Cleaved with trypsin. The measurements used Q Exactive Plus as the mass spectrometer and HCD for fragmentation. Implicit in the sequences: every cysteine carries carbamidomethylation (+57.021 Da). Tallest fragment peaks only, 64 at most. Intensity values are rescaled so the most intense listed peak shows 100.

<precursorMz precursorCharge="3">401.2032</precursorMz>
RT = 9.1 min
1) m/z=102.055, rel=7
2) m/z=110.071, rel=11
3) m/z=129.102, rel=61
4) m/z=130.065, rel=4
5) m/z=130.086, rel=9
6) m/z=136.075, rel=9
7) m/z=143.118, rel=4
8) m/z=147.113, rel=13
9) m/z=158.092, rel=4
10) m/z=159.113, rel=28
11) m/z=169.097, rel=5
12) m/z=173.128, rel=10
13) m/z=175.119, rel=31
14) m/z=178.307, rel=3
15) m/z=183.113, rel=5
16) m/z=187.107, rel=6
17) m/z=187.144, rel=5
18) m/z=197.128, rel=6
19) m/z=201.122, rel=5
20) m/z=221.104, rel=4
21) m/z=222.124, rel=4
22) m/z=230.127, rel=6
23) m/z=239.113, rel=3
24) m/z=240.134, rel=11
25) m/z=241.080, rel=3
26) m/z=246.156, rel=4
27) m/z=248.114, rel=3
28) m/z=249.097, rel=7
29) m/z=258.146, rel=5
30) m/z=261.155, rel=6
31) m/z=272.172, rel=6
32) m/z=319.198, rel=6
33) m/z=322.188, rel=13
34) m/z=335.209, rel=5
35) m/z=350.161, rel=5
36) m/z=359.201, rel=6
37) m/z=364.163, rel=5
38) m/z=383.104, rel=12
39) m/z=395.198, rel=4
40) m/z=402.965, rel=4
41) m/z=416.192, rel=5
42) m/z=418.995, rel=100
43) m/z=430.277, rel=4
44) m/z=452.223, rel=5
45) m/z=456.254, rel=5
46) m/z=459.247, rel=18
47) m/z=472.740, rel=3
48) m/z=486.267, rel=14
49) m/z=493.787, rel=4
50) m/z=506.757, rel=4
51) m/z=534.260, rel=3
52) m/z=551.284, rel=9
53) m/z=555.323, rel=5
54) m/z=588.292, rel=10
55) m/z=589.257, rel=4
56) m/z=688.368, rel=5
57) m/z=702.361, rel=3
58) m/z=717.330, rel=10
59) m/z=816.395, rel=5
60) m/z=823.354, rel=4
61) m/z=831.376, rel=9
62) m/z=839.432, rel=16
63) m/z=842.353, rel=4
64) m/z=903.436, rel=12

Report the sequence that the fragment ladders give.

For precursor m/z 401.2032 and charge 3+: neutral mass 1200.588 Da.

y series, reading in from the C-terminus, initial value water plus a proton (19.018):
y1 175.119: +156.101 = R
y2 322.188: +147.069 = F
y3 459.247: +137.059 = H
y4 588.292: +129.045 = E
y5 717.330: +129.038 = E
y6 831.376: +114.046 = N
What is left from the last y ion to MH+: 370.22 = a gap of unknown composition

What the steps support is [370.22]NEEHFR; they leave the rest open.

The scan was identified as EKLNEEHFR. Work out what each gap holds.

370.22: EKL, 370.222 by calculation
Its calculated mass is 1200.589 Da, and the precursor gives 1200.588.

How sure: confident
Fragment matches: 102.055 is a1, 110.071 is immonium H, 158.092 is y1-NH3, 175.119 is y1, 230.127 is y3²⁺, 240.134 is b2-H2O, 258.146 is b2, 322.188 is y2, 350.161 is y5-H2O²⁺, 395.198 is parent-H2O³⁺, 416.192 is y6²⁺, 459.247 is y3, 472.740 is y7²⁺, 588.292 is y4, 717.330 is y5, 831.376 is y6